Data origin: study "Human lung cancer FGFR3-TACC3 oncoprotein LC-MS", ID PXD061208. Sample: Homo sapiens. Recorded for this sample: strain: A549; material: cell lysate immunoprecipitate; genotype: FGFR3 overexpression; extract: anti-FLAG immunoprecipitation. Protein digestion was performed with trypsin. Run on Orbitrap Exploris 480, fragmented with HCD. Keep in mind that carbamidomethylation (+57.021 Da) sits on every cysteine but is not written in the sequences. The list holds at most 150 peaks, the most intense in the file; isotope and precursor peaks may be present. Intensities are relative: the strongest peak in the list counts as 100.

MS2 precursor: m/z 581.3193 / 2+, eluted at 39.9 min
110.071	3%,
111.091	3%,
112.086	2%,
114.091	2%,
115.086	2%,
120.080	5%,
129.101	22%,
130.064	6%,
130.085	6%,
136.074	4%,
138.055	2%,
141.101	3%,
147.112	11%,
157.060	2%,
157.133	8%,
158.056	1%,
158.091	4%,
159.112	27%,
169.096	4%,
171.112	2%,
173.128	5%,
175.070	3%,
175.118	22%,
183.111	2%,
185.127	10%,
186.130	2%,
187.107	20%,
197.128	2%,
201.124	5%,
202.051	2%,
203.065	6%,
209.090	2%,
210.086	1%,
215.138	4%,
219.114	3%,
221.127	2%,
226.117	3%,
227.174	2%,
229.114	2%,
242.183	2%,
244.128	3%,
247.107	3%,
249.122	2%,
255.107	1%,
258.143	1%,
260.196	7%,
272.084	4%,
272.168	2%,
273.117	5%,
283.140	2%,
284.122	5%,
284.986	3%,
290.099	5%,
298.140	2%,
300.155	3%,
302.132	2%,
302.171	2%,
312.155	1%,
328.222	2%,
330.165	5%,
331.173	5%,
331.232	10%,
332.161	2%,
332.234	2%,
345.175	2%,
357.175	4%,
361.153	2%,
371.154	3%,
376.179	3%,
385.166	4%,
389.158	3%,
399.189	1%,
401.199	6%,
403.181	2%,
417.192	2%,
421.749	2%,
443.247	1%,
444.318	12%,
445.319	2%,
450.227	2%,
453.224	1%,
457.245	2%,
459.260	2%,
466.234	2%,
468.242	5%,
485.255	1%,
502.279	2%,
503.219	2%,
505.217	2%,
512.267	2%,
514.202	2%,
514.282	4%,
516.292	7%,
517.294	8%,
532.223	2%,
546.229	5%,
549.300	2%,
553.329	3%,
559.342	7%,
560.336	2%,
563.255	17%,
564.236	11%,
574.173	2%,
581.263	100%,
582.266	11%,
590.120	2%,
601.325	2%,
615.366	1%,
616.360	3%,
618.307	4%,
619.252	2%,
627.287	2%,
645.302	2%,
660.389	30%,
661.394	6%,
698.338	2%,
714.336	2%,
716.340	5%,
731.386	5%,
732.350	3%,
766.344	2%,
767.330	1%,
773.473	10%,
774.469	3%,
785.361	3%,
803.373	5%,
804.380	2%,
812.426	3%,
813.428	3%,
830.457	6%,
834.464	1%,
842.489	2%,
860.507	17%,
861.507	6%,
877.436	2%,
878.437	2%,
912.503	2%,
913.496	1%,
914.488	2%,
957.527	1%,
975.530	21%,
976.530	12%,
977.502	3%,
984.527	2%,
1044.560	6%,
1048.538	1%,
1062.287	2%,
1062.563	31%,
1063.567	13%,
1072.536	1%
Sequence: VSDSLTDLALK (confidence 99%)
Modifications: none; Theoretical neutral mass: 1160.6289 Da; Bonds covered: 10 of 10; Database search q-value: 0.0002; Protein: Activating signal cointegrator 1 complex subunit 3 (ASCC3, Q8N3C0); Residues: 2192-2202; Residues whose order the peaks leave open: none
Peak assignments:
y1 +K	147.112
y2 +L	260.196
y3 +A	331.232
y4 +L	444.318
y5 +D	559.342
y6 +T	660.389
y7 +L	773.473
y8 +S	860.507
y9 +D	975.530
y10 +S	1062.563
b2 +VS	187.107
b3 +D	302.132
y1-H2O	129.101
y1-NH3	130.085
y2-H2O	242.183
y8-H2O	842.489
y8-H2O++	421.749
y9-H2O	957.527
y10-H2O	1044.560
b2-H2O	169.096
b3-H2O	284.122
b4-H2O	371.154
a2	159.112
int(SL-CO)	173.128
int(SD-CO)	175.070
int(SL-H2O)	183.111
int(LT-H2O)	197.128
int(SL)	201.124
int(SD)	203.065
int(LT)	215.138
int(SDS-H2O)	272.084
int(SDS)	290.099
int(DLA)	300.155
int(SLT)	302.171
int(LTD-H2O)	312.155
int(LTD)	330.165
int(TDLA)	401.199
int(SDSL)	403.181
int(LTDL)	443.247
y3 isotope	332.234
y4 isotope	445.319
y6 isotope	661.394
y8 isotope	861.507
y9 isotope	976.530
y10 isotope	1063.567
Looks chimeric with: IAM(+15.99)VILENDK/2 at m/z 581.31, with b2 185.127, b3 332.161, y3 376.179, y5 618.307, y6 731.386, y7 830.457